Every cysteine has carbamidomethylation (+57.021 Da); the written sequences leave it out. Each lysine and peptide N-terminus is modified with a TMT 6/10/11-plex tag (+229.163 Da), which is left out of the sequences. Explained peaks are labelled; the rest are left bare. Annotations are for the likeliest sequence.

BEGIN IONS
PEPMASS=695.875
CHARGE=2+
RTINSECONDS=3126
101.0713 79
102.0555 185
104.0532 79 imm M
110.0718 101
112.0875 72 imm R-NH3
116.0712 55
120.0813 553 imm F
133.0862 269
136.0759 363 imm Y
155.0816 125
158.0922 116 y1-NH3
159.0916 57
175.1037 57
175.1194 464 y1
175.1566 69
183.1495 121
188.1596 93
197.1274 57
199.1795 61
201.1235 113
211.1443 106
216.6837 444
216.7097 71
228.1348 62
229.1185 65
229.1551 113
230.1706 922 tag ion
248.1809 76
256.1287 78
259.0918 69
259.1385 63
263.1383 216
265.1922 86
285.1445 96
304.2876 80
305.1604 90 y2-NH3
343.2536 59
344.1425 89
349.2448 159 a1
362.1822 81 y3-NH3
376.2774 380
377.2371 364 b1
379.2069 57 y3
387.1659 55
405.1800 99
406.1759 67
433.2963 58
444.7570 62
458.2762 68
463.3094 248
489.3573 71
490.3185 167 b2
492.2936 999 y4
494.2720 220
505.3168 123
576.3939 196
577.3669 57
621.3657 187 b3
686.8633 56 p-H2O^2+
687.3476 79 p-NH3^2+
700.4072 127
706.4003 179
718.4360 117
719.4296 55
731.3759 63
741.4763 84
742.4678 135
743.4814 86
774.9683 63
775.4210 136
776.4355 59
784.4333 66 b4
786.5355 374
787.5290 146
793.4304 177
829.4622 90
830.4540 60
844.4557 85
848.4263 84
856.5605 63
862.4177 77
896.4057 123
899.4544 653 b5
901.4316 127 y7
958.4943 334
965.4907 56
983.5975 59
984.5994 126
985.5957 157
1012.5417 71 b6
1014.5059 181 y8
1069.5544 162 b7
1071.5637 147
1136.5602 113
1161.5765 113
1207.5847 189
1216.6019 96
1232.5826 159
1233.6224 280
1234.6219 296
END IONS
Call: FLMYDLGFR (0.99)
Modifications: only the fixed ones | Molecular formula: C64[13C]4H100N13[15N]O15S | Bond coverage: 8 of 8 | Species: Rattus norvegicus | Neutral mass: 1389.735 Da

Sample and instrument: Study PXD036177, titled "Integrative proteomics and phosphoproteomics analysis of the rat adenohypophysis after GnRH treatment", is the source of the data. The sample comes from Rattus norvegicus. Sample details: material: adenohypophysis; multiplexed conditions: negative control and GnRH (gonadorelin) treated. The proteins underwent trypsin digestion. Tandem mass spectra were obtained on Q Exactive HF by means of HCD fragmentation.